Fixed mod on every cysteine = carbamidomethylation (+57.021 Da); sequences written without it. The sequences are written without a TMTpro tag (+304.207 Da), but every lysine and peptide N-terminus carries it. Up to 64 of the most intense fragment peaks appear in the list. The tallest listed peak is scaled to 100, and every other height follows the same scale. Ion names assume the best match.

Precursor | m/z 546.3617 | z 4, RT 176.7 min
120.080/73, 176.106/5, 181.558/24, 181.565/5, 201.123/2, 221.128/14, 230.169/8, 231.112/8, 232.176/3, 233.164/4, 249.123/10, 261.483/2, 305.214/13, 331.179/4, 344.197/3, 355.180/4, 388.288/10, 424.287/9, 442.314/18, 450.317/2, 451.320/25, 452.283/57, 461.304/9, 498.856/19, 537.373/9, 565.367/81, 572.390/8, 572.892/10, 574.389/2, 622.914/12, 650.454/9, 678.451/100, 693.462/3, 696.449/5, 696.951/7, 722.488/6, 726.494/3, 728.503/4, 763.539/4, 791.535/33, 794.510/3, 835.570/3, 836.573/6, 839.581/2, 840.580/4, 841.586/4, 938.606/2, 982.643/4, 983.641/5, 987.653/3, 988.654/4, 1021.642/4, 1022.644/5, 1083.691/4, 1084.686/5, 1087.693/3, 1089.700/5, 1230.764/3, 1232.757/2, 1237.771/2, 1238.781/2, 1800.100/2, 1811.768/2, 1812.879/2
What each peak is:
m/z 451.32: y1
m/z 442.31: y2²⁺
m/z 498.86: y3²⁺
m/z 572.39: y4²⁺
m/z 622.91: y5²⁺
m/z 696.45: y6²⁺
m/z 452.28: b1
m/z 565.37: b2
m/z 678.45: b3
m/z 791.54: b4
m/z 938.61: b5
m/z 1021.64: b6-H2O
m/z 424.29: a1
m/z 537.37: a2
m/z 650.45: a3
m/z 763.54: a4
m/z 221.13: FT-CO internal
m/z 231.11: FT-H2O internal
m/z 249.12: FT internal
m/z 693.46: FLK internal
m/z 794.51: TFLK internal
m/z 120.08: immonium F
m/z 305.21: cleaved tag
m/z 572.89: y4²⁺+i
m/z 696.95: y6²⁺+i
Leading candidate: FLLLFTFLKK - 0.99
Mods: only the fixed ones | Error: +3.0 ppm | Explained intensity: 76% | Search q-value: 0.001 | Source protein: ATP-dependent RNA helicase DDX18 (DDX18, Q9NVP1) | Neutral mass: 2181.418 Da | Order not fixed by the main ion series: none

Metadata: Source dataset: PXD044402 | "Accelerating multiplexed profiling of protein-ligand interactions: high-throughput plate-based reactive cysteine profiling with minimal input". Sample from Homo sapiens. Sample details: strain: HEK293T; material: cell lysate; extract: DBIA-labelled cysteine peptides, streptavidin enrichment. Cleavage enzyme: trypsin. How were the spectra acquired? On Orbitrap Eclipse, using HCD.